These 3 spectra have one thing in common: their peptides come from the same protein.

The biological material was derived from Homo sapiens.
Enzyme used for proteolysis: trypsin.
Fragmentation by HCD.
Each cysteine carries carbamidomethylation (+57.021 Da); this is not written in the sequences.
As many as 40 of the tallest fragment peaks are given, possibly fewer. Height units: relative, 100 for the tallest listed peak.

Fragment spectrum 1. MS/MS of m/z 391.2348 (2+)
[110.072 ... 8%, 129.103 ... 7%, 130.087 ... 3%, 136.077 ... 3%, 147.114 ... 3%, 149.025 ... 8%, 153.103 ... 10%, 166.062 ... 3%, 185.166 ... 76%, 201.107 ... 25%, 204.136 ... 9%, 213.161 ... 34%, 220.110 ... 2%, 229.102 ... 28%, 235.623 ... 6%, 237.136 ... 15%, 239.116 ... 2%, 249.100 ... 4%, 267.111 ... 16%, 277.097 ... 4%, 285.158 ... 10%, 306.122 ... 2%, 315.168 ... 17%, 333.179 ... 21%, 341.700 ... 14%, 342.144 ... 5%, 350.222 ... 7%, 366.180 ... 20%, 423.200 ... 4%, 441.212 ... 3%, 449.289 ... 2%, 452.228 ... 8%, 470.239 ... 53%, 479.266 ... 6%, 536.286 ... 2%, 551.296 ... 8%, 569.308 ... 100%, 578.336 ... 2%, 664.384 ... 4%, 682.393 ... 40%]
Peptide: VLVHEGK (very high, 99%)
Annotation:
[110.072 ... 8% [imm H], 129.103 ... 7% [y1-H2O+], 130.087 ... 3% [y1-NH3+], 136.077 ... 3% [none], 147.114 ... 3% [y1+], 149.025 ... 8% [none], 153.103 ... 10% [none], 166.062 ... 3% [none], 185.166 ... 76% [a2+], 201.107 ... 25% [none], 204.136 ... 9% [y2+], 213.161 ... 34% [b2+], 220.110 ... 2% [none], 229.102 ... 28% [none], 235.623 ... 6% [y4++], 237.136 ... 15% [int(VH)], 239.116 ... 2% [int(HE-CO)], 249.100 ... 4% [int(HE-H2O)], 267.111 ... 16% [int(HE)], 277.097 ... 4% [none], 285.158 ... 10% [y5++], 306.122 ... 2% [none], 315.168 ... 17% [y3-H2O+], 333.179 ... 21% [y3+], 341.700 ... 14% [y6++], 342.144 ... 5% [none], 350.222 ... 7% [int(LVH)], 366.180 ... 20% [int(VHE)], 423.200 ... 4% [int(VHEG)], 441.212 ... 3% [none], 449.289 ... 2% [b4+], 452.228 ... 8% [y4-H2O+], 470.239 ... 53% [y4+], 479.266 ... 6% [int(LVHE)], 536.286 ... 2% [none], 551.296 ... 8% [y5-H2O+], 569.308 ... 100% [y5+], 578.336 ... 2% [b5+], 664.384 ... 4% [y6-H2O+], 682.393 ... 40% [y6+]]

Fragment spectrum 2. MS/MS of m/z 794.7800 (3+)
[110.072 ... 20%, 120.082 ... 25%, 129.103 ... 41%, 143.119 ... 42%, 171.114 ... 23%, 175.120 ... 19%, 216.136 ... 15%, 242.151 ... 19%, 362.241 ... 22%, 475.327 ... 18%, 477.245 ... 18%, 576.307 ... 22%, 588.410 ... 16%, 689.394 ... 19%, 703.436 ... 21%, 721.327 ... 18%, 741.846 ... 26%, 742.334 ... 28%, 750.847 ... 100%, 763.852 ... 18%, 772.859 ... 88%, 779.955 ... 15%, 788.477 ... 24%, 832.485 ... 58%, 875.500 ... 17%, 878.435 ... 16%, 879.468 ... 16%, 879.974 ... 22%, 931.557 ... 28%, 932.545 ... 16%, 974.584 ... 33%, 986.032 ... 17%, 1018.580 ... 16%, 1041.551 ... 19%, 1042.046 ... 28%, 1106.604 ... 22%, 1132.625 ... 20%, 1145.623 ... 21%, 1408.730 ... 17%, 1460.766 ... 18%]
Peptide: GLLQNVHLVFENSVEDILSKK (very high, 99%)
Annotation:
[110.072 ... 20% [imm H], 120.082 ... 25% [imm F], 129.103 ... 41% [y1-H2O+], 143.119 ... 42% [a2+], 171.114 ... 23% [b2+], 175.120 ... 19% [none], 216.136 ... 15% [int(SK)], 242.151 ... 19% [int(LQ)], 362.241 ... 22% [y3+], 475.327 ... 18% [y4+], 477.245 ... 18% [none], 576.307 ... 22% [none], 588.410 ... 16% [y5+], 689.394 ... 19% [none], 703.436 ... 21% [y6+], 721.327 ... 18% [none], 741.846 ... 26% [none], 742.334 ... 28% [none], 750.847 ... 100% [none], 763.852 ... 18% [none], 772.859 ... 88% [none], 779.955 ... 15% [none], 788.477 ... 24% [none], 832.485 ... 58% [y7+], 875.500 ... 17% [none], 878.435 ... 16% [none], 879.468 ... 16% [y15++], 879.974 ... 22% [y15++ iso1], 931.557 ... 28% [y8+], 932.545 ... 16% [none], 974.584 ... 33% [b9+], 986.032 ... 17% [y17++], 1018.580 ... 16% [y9+], 1041.551 ... 19% [y18-NH3++], 1042.046 ... 28% [y18-NH3++ iso1], 1106.604 ... 22% [y19++], 1132.625 ... 20% [y10+], 1145.623 ... 21% [none], 1408.730 ... 17% [y12+], 1460.766 ... 18% [none]]

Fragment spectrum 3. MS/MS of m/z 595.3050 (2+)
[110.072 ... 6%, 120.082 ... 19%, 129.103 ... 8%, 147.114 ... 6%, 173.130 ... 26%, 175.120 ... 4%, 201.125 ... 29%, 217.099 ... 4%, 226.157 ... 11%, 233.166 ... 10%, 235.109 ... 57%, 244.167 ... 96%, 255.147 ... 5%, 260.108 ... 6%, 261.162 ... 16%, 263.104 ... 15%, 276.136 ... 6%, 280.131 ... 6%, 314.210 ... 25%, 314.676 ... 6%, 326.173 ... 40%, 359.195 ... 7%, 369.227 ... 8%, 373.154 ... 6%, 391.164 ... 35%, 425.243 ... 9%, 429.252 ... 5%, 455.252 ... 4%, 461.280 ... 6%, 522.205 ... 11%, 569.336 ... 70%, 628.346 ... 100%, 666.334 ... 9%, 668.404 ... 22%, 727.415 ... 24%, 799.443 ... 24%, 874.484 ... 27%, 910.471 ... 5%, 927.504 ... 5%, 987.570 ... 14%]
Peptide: N[+0.9840]FQMVPLDPK (very high, 99%)
Annotation:
[110.072 ... 6% [none], 120.082 ... 19% [imm F], 129.103 ... 8% [y1-H2O+], 147.114 ... 6% [y1+], 173.130 ... 26% [none], 175.120 ... 4% [none], 201.125 ... 29% [none], 217.099 ... 4% [none], 226.157 ... 11% [y2-H2O+], 233.166 ... 10% [none], 235.109 ... 57% [a2+], 244.167 ... 96% [y2+], 255.147 ... 5% [none], 260.108 ... 6% [int(QM)], 261.162 ... 16% [none], 263.104 ... 15% [b2+], 276.136 ... 6% [int(FQ)], 280.131 ... 6% [none], 314.210 ... 25% [none], 314.676 ... 6% [none], 326.173 ... 40% [int(PLD)], 359.195 ... 7% [y3+], 369.227 ... 8% [none], 373.154 ... 6% [b3-H2O+], 391.164 ... 35% [b3+], 425.243 ... 9% [int(VPLD)], 429.252 ... 5% [none], 455.252 ... 4% [y4-NH3+], 461.280 ... 6% [none], 522.205 ... 11% [b4+], 569.336 ... 70% [y5+], 628.346 ... 100% [none], 666.334 ... 9% [none], 668.404 ... 22% [y6+], 727.415 ... 24% [none], 799.443 ... 24% [y7+], 874.484 ... 27% [none], 910.471 ... 5% [y8-NH3+], 927.504 ... 5% [y8+], 987.570 ... 14% [none]]

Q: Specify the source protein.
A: Thrombospondin-2 (THBS2, P35442).

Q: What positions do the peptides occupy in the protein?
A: GLLQNVHLVFENSVEDILSKK (204-224), NFQMVPLDPK (961-970), VLVHEGK (1125-1131).

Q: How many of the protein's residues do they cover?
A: covered=38; length=1172 residues; coverage=3%